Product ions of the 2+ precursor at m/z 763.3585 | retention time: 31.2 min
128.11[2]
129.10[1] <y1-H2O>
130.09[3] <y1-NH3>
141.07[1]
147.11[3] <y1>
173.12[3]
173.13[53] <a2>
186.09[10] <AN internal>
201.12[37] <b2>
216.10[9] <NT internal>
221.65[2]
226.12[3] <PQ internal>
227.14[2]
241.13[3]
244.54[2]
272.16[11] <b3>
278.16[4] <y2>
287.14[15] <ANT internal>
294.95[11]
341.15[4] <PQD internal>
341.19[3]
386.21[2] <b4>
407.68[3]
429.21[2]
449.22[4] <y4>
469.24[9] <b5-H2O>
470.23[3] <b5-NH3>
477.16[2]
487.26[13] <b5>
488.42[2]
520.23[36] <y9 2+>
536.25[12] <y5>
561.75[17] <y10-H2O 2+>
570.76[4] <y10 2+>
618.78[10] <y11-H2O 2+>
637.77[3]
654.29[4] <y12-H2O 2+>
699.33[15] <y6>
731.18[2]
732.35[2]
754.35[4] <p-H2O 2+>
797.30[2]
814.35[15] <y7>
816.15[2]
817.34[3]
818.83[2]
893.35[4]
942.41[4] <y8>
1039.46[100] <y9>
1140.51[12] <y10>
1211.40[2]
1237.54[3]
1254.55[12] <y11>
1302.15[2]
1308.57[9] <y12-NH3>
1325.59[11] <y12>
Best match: SIANTPQDYSGNMK
Est. probability: 0.99
Modified residues: none
Molecular formula: C63H100N18O24S
Precursor error: +9.6 ppm
Protein: Phosphatidylinositol-3-phosphate phosphatase MTMR7 (MTMR7, Q9Y216)
Location: 574-587
Organism: Homo sapiens
Precursor neutral mass: 1524.702 Da

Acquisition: Material from Homo sapiens was analysed. For these spectra the fragmentation method was HCD.